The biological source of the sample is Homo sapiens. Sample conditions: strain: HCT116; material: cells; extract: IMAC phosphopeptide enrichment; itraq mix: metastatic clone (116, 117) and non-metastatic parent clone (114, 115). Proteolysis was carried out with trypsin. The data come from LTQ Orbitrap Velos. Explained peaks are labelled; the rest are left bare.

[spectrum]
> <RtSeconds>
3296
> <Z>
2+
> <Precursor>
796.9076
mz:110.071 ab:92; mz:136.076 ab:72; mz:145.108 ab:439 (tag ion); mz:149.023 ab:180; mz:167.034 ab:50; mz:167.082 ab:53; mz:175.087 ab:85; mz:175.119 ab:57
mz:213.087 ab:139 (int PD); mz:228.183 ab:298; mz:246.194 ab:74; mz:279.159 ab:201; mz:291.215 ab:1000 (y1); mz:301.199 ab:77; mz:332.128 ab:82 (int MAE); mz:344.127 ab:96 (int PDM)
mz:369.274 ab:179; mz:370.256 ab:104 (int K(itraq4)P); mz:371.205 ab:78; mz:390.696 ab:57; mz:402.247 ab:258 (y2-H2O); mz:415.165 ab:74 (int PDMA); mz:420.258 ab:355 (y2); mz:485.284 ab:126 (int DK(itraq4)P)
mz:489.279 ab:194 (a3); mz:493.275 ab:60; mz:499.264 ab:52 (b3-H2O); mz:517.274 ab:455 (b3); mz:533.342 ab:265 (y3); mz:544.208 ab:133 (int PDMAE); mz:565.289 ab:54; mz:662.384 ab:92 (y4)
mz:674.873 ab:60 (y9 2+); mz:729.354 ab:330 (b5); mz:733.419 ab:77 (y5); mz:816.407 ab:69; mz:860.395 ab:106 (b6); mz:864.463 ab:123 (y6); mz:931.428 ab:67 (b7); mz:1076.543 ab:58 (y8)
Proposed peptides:
  (ac)-SDK(itraq4)PDMAEIEK(itraq4) 99%
Modified residues: acetylation on the N-terminus, an iTRAQ 4-plex tag on K3 and an iTRAQ 4-plex tag on K11 | Theoretical neutral mass: 1591.8007 Da | Precursor mass error: -0.0 ppm | Matched intensity: 73% | Bond coverage: 8 of 10 | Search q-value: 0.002 | Observed mass: 1591.801 Da